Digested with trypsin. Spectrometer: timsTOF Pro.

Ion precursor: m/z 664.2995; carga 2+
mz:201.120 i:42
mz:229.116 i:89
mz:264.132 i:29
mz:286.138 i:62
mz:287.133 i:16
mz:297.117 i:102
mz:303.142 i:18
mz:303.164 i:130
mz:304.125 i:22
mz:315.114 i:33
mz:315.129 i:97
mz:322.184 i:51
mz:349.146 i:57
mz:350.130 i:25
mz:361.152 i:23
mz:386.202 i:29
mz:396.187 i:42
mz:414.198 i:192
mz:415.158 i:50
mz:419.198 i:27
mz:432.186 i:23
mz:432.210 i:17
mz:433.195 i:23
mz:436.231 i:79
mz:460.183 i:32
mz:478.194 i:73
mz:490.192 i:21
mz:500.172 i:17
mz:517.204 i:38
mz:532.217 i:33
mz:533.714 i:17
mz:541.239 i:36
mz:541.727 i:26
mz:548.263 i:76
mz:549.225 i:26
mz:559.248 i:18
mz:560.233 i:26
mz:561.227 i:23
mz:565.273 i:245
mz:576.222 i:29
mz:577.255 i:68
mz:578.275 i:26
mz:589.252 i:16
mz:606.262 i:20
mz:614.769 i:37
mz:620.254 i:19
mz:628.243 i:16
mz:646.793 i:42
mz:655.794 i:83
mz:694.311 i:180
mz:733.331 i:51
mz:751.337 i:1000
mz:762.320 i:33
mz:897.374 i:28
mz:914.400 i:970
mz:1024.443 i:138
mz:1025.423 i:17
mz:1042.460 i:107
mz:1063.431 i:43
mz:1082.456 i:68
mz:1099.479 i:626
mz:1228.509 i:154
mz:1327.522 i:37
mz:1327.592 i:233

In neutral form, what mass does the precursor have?
1326.584 Da, obtained as 2 × (m/z − 1.00728).

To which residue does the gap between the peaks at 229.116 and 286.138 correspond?
The observed gap, 57.022, agrees with the residue mass of glycine (G), 57.021.

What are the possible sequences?
VEGM(+15.99)TIDDFER, probable, 90%

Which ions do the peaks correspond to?
1099.479: y9
1327.592: precursor
1228.509: y10
1024.443: b9
1042.460: y8
229.116: b2
655.794: precursor-NH3²⁺
1082.456: y9-NH3
286.138: b3
415.158: b4-H2O
201.120: a2
614.769: y10²⁺
541.239: y9-H2O²⁺
762.320: b7
419.198: int GM(+15.99)TI
549.225: y4-NH3
541.727: y9-NH3²⁺
1025.423: y8-NH3
287.133: y2-NH3

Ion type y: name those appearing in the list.
y8, y9 and y10.

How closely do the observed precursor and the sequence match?
Theory gives m/z 664.2954; the error is then +6.2 ppm.

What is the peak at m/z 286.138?
The peak at m/z 286.138 is b3: the first 3 residues (VEG), charge 1+.

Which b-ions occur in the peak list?
b2, b3, b7 and b9.